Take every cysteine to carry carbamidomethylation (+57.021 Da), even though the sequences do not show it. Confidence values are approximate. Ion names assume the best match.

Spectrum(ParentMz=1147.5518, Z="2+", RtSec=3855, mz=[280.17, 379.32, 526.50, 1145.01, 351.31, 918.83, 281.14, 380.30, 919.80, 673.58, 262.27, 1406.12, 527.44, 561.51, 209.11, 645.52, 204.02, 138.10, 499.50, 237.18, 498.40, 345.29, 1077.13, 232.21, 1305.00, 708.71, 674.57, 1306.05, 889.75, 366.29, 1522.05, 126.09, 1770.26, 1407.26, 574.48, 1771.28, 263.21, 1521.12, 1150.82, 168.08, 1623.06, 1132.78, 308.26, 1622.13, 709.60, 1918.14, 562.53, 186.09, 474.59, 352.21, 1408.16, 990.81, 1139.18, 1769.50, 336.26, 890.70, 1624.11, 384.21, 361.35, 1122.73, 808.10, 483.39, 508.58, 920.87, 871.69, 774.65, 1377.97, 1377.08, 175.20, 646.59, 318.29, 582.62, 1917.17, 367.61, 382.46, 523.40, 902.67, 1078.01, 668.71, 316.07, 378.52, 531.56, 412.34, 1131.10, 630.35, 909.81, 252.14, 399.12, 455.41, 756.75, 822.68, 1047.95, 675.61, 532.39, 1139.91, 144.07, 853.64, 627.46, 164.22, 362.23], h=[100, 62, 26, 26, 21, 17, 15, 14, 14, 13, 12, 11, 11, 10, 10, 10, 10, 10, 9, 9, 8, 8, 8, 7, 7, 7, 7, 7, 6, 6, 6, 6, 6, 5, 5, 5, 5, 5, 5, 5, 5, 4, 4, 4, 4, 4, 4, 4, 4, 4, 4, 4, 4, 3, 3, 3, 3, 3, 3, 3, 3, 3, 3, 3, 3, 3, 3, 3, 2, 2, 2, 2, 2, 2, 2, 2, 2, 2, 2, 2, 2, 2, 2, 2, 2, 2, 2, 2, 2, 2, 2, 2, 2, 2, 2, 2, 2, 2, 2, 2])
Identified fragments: 175.20 y(1) +R; 232.21 y(2) +G; 345.29 y(3) +L; 474.59 y(4) +E; 561.51 y(5) +S; 708.71 y(6) +F; 918.83 y(8) +PL; 1145.01 y(10) +PE; 1305.00 y(11) +C; 1406.12 y(12) +T; 1622.13 y(14) +TD; 280.17 b(3) +AAH; 379.32 b(4) +V; 526.50 b(5) +F; 673.58 b(6) +F; 774.65 b(7) +T; 889.75 b(8) +D; 990.81 b(9) +T; 1150.82 b(10) +C; 262.27 b(3)-H2O; 361.35 b(4)-H2O; 508.58 b(5)-H2O; 871.69 b(8)-H2O; 1132.78 b(10)-H2O; 351.31 a(4); 498.40 a(5); 645.52 a(6); 1122.73 a(10); 380.30 b(4) iso1; 527.44 b(5) iso1; 562.53 y(5) iso1; 674.57 b(6) iso1; 709.60 y(6) iso1; 890.70 b(8) iso1; 1306.05 y(11) iso1; 1407.26 y(12) iso1; 1623.06 y(14) iso1
First choice: AAHVFFTDTCPEPLFSELGR
Estimated confidence: 99%
Modified residues: only the fixed ones; Elemental formula: C104H152N26O31S; Monoisotopic mass: 2293.0838 Da; Error: +2.3 ppm; Intensity explained: 65%; Bonds covered: 15 of 19; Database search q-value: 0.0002; Measured neutral mass: 2293.089 Da; Residues whose order the peaks leave open: A1-H3, P11-E12, P13-L14

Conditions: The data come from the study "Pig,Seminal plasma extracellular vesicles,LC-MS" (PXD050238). Sample from Sus scrofa domesticus. The sample: strain: Yorkshire; material: seminal plasma extracellular vesicles; extract: ultracentrifugation-isolated vesicles, urea lysis, FASP trypsin digest. The protein sample was treated with trypsin for digestion. How were the spectra acquired? On Orbitrap Fusion, using HCD. Expect fragment mass errors of up to 0.5 m/z.